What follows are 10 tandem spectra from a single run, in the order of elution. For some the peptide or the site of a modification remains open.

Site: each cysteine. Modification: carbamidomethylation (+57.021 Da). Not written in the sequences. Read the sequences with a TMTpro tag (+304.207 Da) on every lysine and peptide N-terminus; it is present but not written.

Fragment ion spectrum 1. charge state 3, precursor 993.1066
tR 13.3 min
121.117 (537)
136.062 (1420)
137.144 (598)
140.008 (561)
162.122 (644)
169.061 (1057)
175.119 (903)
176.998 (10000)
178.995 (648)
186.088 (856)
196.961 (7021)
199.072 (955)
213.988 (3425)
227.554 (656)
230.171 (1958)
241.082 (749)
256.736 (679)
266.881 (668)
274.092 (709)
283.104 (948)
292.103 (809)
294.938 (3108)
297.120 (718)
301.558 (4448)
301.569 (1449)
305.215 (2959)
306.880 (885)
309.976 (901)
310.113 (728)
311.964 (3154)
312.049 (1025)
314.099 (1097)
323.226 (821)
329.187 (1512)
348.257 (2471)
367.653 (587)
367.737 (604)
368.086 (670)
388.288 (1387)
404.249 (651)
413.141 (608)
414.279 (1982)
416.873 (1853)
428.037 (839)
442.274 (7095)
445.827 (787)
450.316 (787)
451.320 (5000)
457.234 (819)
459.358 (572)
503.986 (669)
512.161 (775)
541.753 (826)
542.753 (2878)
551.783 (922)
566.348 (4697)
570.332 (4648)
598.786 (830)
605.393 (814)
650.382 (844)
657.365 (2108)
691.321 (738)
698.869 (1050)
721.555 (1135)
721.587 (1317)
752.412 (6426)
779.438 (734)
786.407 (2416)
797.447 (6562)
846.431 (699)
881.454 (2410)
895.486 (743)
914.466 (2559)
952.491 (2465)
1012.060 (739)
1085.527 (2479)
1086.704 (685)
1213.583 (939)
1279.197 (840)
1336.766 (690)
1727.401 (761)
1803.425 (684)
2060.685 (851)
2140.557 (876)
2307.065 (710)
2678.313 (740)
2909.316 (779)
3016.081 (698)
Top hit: HQSEQGNQGQES[Phospho]DSEAEGEDK (55%); HQSEQGNQGQESDS[Phospho]EAEGEDK (40%)
Source protein: SPARC-like protein 1 (Sparcl1, P70663)
Assignments for the leading candidate:
442.274  b1
752.412  y4
451.320  y1
566.348  y2
570.332  b2
305.215  tag ion
914.466  b5
1085.527  b7
952.491  y6
786.407  b4
881.454  y5
657.365  b3
414.279  a1
329.187  b3^2+
1213.583  b8
598.786  b8-17^2+
691.321  b10-17^2+

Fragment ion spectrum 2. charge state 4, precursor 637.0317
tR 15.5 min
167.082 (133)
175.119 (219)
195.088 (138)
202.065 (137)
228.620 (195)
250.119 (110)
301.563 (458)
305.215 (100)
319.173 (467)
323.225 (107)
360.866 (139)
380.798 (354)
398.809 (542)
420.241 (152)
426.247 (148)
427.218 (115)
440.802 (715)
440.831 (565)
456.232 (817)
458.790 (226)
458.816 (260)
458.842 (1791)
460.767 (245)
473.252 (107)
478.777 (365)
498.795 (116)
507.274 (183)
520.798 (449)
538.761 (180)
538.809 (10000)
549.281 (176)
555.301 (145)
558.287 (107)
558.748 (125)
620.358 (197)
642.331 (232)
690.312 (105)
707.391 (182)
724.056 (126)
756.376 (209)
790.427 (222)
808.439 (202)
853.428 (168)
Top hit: DSLSTHTS[Phospho]PS[Phospho]QSPNSVHGSR (35%); DSLSTHTS[Phospho]PSQS[Phospho]PNSVHGSR (35%); DSLSTHT[Phospho]SPS[Phospho]QSPNSVHGSR (10%); DSLSTHT[Phospho]SPSQS[Phospho]PNSVHGSR (10%)
Source protein: Rabenosyn-5 (Rbsn, Q80Y56)
Assignments for the leading candidate:
456.232  y4
319.173  y3
642.331  y6
790.427  b5-18
175.119  y1
756.376  y7
808.439  b5
620.358  b3
228.620  y4^2+
507.274  b2
707.391  b4
853.428  y8
420.241  b1
555.301  y5
427.218  y8^2+
558.287  b8-98^2+
473.252  b6^2+
690.312  b10-98^2+
305.215  tag ion

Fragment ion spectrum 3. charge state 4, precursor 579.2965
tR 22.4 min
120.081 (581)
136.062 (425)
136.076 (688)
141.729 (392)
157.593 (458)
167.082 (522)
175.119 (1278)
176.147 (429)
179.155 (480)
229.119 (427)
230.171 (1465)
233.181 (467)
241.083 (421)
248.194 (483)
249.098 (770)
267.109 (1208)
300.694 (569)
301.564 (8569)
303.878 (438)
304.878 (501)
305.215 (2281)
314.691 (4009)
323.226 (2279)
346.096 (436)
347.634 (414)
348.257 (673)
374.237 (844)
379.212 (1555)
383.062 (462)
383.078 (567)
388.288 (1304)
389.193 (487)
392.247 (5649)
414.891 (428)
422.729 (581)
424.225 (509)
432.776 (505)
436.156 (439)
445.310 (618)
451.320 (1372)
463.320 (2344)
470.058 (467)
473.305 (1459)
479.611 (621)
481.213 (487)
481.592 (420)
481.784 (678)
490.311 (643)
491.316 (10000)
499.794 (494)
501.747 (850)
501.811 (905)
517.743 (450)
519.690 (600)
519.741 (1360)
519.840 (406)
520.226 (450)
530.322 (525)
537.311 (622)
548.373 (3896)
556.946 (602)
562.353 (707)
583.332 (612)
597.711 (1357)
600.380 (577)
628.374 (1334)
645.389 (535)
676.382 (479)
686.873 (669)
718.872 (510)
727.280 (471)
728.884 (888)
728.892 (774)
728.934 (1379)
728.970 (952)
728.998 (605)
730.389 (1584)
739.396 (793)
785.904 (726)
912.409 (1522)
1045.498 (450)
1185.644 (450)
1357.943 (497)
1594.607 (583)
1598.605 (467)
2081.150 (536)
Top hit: SVHESGQNHRYS[Phospho]PK (99%)
Mass error: +2.4 ppm
Source protein: Neurabin-1 (Ppp1r9a, H3BJD6)
Assignments:
491.316  b2
392.247  b1
314.691  b3^2+
548.373  y2
463.320  a2
305.215  tag ion
730.389  y10-98^2+
379.212  b4^2+
473.305  b2-18
451.320  y1
628.374  b3
267.109  internal HE
249.098  internal HE-18
136.076  imm(Y)
686.873  y9-98^2+
537.311  y6-98^2+
422.729  b5^2+
600.380  a3
718.872  b10^2+

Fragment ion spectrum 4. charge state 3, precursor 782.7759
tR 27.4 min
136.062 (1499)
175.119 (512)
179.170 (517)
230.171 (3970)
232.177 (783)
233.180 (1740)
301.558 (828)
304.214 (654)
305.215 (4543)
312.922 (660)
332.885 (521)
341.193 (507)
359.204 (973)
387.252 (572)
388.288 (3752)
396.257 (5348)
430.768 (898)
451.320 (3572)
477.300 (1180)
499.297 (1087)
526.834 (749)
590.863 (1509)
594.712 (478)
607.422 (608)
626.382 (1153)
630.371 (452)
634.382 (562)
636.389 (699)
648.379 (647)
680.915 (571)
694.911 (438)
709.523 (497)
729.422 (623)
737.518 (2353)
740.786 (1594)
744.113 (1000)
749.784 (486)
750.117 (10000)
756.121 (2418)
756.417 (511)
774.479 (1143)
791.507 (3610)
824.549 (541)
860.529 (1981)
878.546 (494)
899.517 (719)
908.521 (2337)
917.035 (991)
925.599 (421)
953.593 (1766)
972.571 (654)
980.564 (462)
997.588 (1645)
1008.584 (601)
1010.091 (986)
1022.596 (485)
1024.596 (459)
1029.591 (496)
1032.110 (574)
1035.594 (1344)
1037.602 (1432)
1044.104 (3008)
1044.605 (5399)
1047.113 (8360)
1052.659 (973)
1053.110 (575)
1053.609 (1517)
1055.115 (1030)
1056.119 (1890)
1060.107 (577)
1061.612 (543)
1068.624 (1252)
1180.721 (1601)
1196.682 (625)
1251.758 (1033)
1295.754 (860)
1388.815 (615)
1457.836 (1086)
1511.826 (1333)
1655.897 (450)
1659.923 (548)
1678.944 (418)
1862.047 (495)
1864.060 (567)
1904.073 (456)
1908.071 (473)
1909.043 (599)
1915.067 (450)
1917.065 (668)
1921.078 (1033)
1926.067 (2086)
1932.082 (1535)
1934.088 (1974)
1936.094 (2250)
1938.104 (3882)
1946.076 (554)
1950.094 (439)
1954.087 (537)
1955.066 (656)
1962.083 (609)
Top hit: KSEVQAHS[Phospho]PSRK (99%)
Mass error: +0.9 ppm
Source protein: Microtubule-associated protein 2 (Map2, P20357)
Assignments:
750.117  prec-98^3+
396.257  y4^2+
305.215  tag ion
791.507  y4
451.320  y1
737.518  b1
860.529  y5-98
953.593  b3
997.588  y6-98
1180.721  b5
590.863  b5^2+
1511.826  y11-98
1068.624  y7-98
477.300  b3^2+
626.382  b6^2+
774.479  y4-17
499.297  y6-98^2+
1457.836  b8-98
1251.758  b6
1052.659  b4
430.768  y5-98^2+
1295.754  y9-98
526.834  b4^2+
899.517  b11-98^2+
304.214  y2^2+
648.379  y9-98^2+
1196.682  y8-98
729.422  b8-98^2+
1388.815  b7
607.422  y2
387.252  y4-18^2+
824.549  b2
756.417  y11-98^2+
341.193  internal PSR
709.523  a1
694.911  b7^2+
925.599  a3

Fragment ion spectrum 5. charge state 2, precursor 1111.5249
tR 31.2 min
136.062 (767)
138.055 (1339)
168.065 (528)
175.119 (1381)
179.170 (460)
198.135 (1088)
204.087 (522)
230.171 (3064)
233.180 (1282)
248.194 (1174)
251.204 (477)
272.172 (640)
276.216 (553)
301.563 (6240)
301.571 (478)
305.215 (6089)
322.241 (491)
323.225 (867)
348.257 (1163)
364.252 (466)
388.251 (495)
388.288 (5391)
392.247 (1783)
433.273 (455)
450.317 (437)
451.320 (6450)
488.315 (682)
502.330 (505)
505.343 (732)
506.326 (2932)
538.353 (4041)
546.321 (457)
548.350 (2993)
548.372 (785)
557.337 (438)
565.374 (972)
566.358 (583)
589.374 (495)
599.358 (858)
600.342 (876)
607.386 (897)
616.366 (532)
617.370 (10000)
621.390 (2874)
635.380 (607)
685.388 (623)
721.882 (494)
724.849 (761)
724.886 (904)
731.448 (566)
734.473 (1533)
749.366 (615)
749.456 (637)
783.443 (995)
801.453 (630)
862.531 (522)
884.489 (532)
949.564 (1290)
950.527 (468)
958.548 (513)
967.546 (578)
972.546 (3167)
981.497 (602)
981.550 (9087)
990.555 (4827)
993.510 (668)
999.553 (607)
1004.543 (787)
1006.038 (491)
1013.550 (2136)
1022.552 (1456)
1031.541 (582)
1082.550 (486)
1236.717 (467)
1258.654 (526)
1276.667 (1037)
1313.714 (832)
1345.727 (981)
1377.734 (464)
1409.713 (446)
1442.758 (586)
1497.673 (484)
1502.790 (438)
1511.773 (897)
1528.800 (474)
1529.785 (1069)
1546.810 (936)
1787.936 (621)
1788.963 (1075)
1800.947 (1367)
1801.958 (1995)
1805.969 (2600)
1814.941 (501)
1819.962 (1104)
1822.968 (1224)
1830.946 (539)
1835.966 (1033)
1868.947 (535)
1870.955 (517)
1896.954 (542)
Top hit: SRS[Phospho]PSTES[Phospho]QLM[Oxidation]SK (30%); SRS[Phospho]PST[Phospho]ESQLM[Oxidation]SK (25%); SRSPS[Phospho]TES[Phospho]QLM[Oxidation]SK (15%); SRSPS[Phospho]T[Phospho]ESQLM[Oxidation]SK (15%); none of these (15%)
Source protein: Beta-adducin (Add2, Q9QYB8)
Assignments for the leading candidate:
617.370  b3-98
451.320  y1
305.215  tag ion
538.353  y2
548.350  b2
621.390  y3-64
392.247  b1
734.473  y4-64
801.453  b5-98
685.388  y3
1031.541  b7-98
862.531  y5-64
364.252  a1

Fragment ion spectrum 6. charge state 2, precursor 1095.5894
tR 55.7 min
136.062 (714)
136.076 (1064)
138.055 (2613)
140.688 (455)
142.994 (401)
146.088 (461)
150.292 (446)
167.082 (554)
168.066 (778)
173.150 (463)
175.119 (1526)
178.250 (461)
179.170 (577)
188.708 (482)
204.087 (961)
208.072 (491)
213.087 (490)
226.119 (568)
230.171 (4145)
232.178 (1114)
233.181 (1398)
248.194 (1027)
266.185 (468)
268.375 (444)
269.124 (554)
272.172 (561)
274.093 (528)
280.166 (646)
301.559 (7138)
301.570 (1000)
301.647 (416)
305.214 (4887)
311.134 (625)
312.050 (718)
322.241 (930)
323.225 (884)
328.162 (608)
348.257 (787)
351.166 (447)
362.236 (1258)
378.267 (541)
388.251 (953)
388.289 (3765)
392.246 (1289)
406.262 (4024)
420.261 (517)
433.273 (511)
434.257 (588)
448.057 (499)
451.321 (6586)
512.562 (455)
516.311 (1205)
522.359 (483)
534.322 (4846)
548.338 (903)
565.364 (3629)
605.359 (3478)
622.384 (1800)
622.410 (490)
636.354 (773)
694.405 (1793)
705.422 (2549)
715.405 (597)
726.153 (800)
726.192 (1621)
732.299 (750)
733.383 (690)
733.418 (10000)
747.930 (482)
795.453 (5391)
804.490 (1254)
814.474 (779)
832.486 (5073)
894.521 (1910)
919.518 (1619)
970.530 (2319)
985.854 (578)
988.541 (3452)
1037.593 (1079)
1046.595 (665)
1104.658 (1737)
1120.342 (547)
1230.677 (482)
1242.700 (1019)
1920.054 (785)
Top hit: TQAQVSS[Phospho]PIVTENK (99%)
Mass error: +2.4 ppm
Source protein: Rho GTPase-activating protein 32 (Arhgap32, Q811P8)
Assignments:
733.418  b4
451.321  y1
795.453  y4
832.486  b5
305.214  tag ion
534.322  b2
406.262  b1
565.364  y2
605.359  b3
988.541  b7-98
705.422  a4
894.521  y5
694.405  y3
1104.658  y7
919.518  b6
804.490  a5
516.311  b2-18
548.338  y2-17
814.474  b5-18
1046.595  prec-98^2+
328.162  internal QAQ
715.405  b4-18
378.267  a1

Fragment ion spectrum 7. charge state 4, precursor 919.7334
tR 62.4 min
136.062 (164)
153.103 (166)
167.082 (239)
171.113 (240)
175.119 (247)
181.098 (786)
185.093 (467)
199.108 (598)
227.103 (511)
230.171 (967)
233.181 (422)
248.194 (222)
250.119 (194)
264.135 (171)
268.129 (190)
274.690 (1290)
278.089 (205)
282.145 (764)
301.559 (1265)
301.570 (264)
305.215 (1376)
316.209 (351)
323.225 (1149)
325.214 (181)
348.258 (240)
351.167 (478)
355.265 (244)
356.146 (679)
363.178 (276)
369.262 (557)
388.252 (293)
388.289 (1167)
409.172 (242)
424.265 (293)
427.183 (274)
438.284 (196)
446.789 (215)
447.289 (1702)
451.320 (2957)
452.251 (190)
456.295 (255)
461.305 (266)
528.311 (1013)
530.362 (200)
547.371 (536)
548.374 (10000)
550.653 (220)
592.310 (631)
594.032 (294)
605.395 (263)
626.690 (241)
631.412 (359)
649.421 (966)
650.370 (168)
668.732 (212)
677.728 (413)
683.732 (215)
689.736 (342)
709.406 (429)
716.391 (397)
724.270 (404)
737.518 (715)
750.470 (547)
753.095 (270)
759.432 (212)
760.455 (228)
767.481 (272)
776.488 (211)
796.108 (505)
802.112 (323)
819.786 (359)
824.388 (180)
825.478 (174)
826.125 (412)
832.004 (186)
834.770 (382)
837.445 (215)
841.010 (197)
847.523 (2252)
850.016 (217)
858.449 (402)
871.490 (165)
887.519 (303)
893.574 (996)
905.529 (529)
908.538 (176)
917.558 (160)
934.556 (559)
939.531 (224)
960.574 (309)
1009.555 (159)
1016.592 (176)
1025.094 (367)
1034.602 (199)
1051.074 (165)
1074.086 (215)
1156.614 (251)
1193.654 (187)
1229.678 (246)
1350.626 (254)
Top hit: KSS[Phospho]PKEEVAS[Phospho]EPEEAASPTTPK (90%); KS[Phospho]SPKEEVAS[Phospho]EPEEAASPTTPK (10%)
Mass error: +5.6 ppm
Source protein: Nucleolar protein 56 (Nop56, Q9D6Z1)
Assignments for the leading candidate:
548.374  y2
451.320  y1
847.523  y5
447.289  b3-98^2+
305.215  tag ion
274.690  y2^2+
893.574  b3-98
649.421  y3
181.098  internal PT-18
737.518  b1
356.146  internal EPE
199.108  internal PT
934.556  y6
369.262  b1^2+
750.470  y4
227.103  internal EP
185.093  internal SP
716.391  y11^2+
631.412  y3-18
316.209  y3-18^2+
887.519  internal PKEEV
424.265  y5^2+
427.183  internal PEEA
626.690  b8^3+
171.113  internal VA
167.082  internal SP-18
939.531  b8^2+
550.653  b6^3+
1074.086  b11-98^2+
776.488  b6-98^2+
530.362  y2-18
841.010  b7-98^2+
325.214  y3^2+
825.478  b6^2+
650.370  b9^3+
1009.555  b10-98^2+

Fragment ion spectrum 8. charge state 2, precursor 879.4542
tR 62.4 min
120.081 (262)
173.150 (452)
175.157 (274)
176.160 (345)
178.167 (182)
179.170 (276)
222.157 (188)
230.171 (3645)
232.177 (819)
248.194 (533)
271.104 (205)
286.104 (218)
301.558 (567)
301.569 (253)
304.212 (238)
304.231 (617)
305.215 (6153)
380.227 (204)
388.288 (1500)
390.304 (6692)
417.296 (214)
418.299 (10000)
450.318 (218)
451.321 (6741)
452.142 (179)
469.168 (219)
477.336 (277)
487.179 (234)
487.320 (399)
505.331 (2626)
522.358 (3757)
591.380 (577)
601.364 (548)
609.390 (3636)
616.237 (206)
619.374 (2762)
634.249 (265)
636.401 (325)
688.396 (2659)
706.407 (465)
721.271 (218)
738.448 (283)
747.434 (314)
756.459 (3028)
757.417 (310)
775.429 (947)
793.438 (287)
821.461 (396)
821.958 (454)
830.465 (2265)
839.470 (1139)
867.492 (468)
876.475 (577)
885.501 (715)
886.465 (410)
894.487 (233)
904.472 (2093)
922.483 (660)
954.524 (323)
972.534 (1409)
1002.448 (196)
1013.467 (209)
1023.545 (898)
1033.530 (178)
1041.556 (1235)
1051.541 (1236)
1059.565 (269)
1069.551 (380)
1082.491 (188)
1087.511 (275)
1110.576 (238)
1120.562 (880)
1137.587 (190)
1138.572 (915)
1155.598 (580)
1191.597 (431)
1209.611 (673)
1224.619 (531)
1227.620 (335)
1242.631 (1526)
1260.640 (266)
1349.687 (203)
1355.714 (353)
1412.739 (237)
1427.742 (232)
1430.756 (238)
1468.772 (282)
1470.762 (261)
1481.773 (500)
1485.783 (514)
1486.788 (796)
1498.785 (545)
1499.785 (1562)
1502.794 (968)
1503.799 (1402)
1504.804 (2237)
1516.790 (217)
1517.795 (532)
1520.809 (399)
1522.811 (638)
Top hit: ISNSS[Phospho]EFSAK (55%); ISNS[Phospho]SEFSAK (40%)
Source protein: Pleckstrin and Sec7 domain containing 3 (Psd3, Q8C0E9)
Assignments for the leading candidate:
418.299  b1
451.321  y1
390.304  a1
305.215  tag ion
522.358  y2
609.390  y3
756.459  y4
619.374  b3
688.396  b4-18
505.331  b2
830.465  prec-98^2+
904.472  b6-98
1242.631  y9-98
1051.541  b7-98
1041.556  y7-98
775.429  b5-98
1138.572  b8-98
885.501  y5
1209.611  b9-98
1155.598  y8-98
591.380  a3
601.364  b3-18
867.492  y5-18
706.407  b4
487.320  b2-18
954.524  y6-98
738.448  y4-18
477.336  a2
120.081  imm(F)
1002.448  b6

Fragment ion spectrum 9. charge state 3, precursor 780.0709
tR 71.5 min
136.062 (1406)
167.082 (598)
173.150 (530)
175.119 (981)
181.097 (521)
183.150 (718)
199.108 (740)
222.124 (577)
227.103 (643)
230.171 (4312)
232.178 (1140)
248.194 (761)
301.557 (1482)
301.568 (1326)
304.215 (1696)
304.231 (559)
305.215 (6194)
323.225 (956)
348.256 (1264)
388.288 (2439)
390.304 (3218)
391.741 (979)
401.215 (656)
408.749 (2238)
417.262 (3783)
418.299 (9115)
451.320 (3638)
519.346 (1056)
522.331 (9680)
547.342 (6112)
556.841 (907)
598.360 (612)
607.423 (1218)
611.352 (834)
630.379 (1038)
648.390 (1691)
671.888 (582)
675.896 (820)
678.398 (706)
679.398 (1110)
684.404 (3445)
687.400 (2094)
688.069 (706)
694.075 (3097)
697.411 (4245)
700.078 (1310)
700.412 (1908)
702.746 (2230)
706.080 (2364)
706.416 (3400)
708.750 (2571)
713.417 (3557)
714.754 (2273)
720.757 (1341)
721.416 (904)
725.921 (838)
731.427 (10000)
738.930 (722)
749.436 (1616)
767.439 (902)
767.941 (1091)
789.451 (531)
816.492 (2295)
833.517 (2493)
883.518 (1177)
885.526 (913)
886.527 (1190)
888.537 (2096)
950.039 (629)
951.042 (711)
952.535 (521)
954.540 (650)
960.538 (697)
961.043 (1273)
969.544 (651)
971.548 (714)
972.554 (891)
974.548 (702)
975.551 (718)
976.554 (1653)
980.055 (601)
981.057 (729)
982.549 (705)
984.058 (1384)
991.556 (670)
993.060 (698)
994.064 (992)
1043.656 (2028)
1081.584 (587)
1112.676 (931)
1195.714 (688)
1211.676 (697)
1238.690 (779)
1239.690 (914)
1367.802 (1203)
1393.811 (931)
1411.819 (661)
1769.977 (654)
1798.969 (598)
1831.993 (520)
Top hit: LETT[Phospho]PTTS[Phospho]PLPERK (85%); LETTPTT[Phospho]S[Phospho]PLPERK (5%)
Mass error: +1.3 ppm
Source protein: Leucine-rich repeat-containing protein 7 (Lrrc7, Q80TE7)
Assignments for the leading candidate:
731.427  b4-98
522.331  y6^2+
418.299  b1
305.215  tag ion
547.342  b2
417.262  y4^2+
451.320  y1
706.416  y10-98^2+
390.304  a1
833.517  y4
816.492  y4-17
408.749  y4-17^2+
1043.656  y6
304.215  y2^2+
648.390  b3
607.423  y2
519.346  a2
630.379  b3-18
1112.676  y7-98
556.841  y7-98^2+
199.108  internal PT
1411.819  y10-98
227.103  internal PE
181.097  internal PT-18

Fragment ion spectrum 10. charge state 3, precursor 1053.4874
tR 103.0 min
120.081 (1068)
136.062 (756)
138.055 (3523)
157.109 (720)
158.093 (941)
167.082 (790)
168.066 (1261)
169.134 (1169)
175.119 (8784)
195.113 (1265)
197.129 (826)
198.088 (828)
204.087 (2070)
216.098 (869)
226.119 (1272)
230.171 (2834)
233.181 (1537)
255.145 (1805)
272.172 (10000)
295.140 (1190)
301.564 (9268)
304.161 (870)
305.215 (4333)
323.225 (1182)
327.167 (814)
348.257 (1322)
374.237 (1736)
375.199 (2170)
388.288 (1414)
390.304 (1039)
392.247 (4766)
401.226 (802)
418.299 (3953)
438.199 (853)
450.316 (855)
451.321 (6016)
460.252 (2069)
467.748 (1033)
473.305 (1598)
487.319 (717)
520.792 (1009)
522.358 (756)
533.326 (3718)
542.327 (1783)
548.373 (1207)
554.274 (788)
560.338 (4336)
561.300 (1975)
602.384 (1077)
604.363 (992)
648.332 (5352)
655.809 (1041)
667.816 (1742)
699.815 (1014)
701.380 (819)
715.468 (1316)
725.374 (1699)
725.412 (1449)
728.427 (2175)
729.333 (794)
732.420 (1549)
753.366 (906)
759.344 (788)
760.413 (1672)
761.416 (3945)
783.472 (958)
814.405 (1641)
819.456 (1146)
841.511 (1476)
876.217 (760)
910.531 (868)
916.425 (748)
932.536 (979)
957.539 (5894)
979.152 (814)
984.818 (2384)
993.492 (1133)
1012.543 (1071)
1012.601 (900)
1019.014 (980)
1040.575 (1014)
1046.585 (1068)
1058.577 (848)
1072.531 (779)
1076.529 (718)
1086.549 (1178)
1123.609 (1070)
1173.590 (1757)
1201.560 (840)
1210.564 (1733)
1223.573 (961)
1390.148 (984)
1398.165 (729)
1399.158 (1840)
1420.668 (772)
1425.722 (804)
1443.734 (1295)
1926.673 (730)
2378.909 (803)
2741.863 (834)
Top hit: LDAQSLNLSQEDFDRYM[Oxidation]S[Phospho]GQTSPR (50%); LDAQSLNLSQEDFDRY[Phospho]M[Oxidation]SGQTSPR (30%); LDAQSLNLSQEDFDRYM[Oxidation]SGQTS[Phospho]PR (10%); none of these (10%)
Source protein: Rab5 GDP/GTP exchange factor (Rabgef1, Q9JM13)
Assignments for the leading candidate:
272.172  y2
175.119  y1
305.215  tag ion
418.299  b1
533.326  b2
460.252  y4
255.145  y2-17
732.420  b4
819.456  b5
120.081  imm(F)
1046.585  b7
390.304  a1
604.363  b3
1019.014  b15^2+
932.536  b6
158.093  y1-17
157.109  y1-18

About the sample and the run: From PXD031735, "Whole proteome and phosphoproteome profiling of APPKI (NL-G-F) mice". Organism: Mus musculus. Brains lysed, digested, labeled with 16 TMT tags and pooled; basic pH RP fractionation, 95% phosphopeptide enrichment and 5% whole proteome; nano-LC 2.5 h (proteome) or 4 h (phospho) gradient on Q Exactive HF. Experimental condition: material: brain. The digestion used trypsin. Mass spectrometer Q Exactive HF, fragmentation HCD.